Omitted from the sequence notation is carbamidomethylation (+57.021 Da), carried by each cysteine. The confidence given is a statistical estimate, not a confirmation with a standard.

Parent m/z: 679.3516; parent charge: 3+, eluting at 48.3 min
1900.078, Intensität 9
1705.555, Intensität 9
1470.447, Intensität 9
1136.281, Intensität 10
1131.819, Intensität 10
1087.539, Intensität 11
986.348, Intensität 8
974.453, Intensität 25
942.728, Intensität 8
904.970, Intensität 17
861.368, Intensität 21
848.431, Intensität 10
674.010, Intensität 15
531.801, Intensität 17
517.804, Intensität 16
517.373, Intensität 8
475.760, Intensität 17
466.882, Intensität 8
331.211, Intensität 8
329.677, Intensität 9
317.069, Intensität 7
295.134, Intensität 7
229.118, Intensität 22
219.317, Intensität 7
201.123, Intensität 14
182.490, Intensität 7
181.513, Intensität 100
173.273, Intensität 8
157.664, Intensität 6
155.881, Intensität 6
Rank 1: VEIDKLNHIINEADQER, 90%
Mods: none | Molecular formula: C86H142N26O31 | Theoretical neutral mass: 2035.0334 Da | Intensity explained: 26% | Bonds covered: 4 of 16 | Protein match: Cilia- and flagella-associated protein 58 (CFAP58, A8HUA1) | Position in protein: 569-585 | Precursor neutral mass: 2035.033 Da | Order not fixed by the main ion series: V1-E2, I3-H8, N11-R17
Peak annotations: 201.123: a2, 229.118: b2, 531.801: b9²⁺, 861.368: y7, 974.453: y8, 1087.539: y9

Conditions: Sample organism: Chlamydomonas reinhardtii. Sample details: strain: CC-4422 (dhc1b-3, mt+); genotype: dhc1b-3 temperature-sensitive dynein-2 heavy chain mutant; material: cilia; treatment: 34 °C for 10 hours, in situ DSSO cross-linking; medium: Tris-acetate-phosphate (TAP); extract: DSSO cross-linked peptides, size exclusion chromatography fraction; fraction: SEC B12. The protease here was trypsin. The spectra were recorded on Orbitrap Eclipse.